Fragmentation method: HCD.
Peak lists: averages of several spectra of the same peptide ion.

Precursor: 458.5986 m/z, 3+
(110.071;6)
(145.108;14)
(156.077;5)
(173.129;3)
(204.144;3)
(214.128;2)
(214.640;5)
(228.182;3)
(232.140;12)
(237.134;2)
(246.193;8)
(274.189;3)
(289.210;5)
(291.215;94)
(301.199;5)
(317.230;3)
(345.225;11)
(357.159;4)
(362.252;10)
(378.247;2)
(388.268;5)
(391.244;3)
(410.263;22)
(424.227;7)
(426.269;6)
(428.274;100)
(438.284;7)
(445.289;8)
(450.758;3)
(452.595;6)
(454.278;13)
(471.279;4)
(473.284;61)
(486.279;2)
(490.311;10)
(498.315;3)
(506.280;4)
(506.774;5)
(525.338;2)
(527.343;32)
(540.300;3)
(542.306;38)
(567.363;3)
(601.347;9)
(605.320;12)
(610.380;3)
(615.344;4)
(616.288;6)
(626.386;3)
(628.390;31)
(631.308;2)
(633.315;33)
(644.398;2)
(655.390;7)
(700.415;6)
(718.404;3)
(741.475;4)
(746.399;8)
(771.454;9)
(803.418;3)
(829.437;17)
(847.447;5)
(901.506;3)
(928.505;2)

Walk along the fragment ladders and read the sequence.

The precursor at m/z 458.5986 with charge 3+ has a neutral mass of 1372.774 Da.

y ladder, starting at 19.018 for water plus a proton, read from the C-terminus:
y1 291.215: +272.197 = K(+144.10)
y2 428.274: +137.059 = H
y3 527.343: +99.069 = V
y4 628.390: +101.047 = T
y5 741.475: +113.085 = L/I
y ion 901.506: +160.031 = tentatively C + G, order unknown
Taking the last y ion from MH+ leaves 472.28 = a gap, not read here

b ions read from the N-terminal end; the starting point is a proton (1.007):
b1 232.140: +231.133 = S with the terminal +144.10
b2 345.225: +113.085 = L/I
b3 473.284: +128.059 = Q
b ion 633.315: +160.031 = tentatively C + G, order unknown
b ion 746.399: +113.084 = L/I
b ion 847.447: +101.048 = T
From the last b ion to the whole peptide (MH+, less water): 508.32 = a gap, not read here

So far the sequence reads [iTRAQ4plex]-SLQ[gap 160.031]LTVHK[iTRAQ4plex], with masses in place of the unread parts. Any L could be I.

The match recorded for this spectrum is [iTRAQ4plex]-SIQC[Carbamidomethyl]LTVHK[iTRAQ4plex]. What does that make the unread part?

C[Carbamidomethyl] accounts for the 160.031 gap (calc. 160.031).
The whole peptide comes to 1372.774 Da, against 1372.774 measured.

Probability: 0.99
Peak identities: {"110.071": "immonium H", "145.108": "tag ion", "204.144": "a1", "214.640": "y2^2", "232.140": "b1", "237.134": "internal VH", "274.189": "y1-NH3", "291.215": "y1", "317.230": "a2", "345.225": "b2", "410.263": "y2-H2O", "428.274": "y2", "445.289": "a3", "452.595": "precursor-H2O^3", "473.284": "b3", "506.280": "y7-H2O^2", "506.774": "y7-NH3^2", "527.343": "y3", "605.320": "a4", "610.380": "y4-H2O", "616.288": "b4-NH3", "628.390": "y4", "633.315": "b4", "718.404": "a5", "741.475": "y5", "746.399": "b5", "829.437": "b6-H2O", "847.447": "b6", "901.506": "y6", "928.505": "b7-H2O"}